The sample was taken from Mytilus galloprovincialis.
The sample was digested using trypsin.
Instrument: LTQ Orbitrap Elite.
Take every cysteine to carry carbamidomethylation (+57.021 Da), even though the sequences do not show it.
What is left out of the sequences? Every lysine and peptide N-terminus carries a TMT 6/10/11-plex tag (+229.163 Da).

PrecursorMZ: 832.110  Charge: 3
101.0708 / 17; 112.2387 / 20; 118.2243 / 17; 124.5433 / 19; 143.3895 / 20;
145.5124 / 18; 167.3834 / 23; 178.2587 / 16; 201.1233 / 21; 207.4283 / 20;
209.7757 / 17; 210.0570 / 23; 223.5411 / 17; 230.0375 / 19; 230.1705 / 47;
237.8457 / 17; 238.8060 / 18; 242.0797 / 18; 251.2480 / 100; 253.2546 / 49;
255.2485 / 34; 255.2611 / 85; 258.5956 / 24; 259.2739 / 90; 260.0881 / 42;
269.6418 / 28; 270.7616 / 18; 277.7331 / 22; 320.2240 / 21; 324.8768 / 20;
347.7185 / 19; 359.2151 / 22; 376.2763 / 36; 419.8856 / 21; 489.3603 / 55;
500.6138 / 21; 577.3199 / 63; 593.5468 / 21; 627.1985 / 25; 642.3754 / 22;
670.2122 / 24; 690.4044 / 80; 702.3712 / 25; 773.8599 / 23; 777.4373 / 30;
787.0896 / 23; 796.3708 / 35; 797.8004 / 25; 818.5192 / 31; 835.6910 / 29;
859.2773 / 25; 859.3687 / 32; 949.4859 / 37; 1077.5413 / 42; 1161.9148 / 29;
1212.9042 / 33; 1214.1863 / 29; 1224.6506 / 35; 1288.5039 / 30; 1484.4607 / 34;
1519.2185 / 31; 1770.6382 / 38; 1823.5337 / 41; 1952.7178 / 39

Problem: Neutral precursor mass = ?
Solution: That works out to 2493.308 Da: (m/z − 1.00728) × 3.

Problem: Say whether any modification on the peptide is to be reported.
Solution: Nope.

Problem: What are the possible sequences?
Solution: EAFLSGDQVDGDNVESLIK (prob. 99%)

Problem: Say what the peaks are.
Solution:
376.2763	y1 +K
489.3603	y2 +I
818.5192	y5 +ESL
359.2151	b1 +E
577.3199	b3 +AF
690.4044	b4 +L
777.4373	b5 +S
949.4859	b7 +GD
1077.5413	b8 +Q
101.0708	imm Q
230.1705	tag ion

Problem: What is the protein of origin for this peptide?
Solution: Spectrin alpha (MGAL_10B045158, A0A8B6D810), residues 1424 to 1442.

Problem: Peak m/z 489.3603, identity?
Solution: m/z 489.3603 represents y2, namely the last 2 residues (IK), charge 1+.

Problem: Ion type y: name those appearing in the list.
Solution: y1, y2 and y5.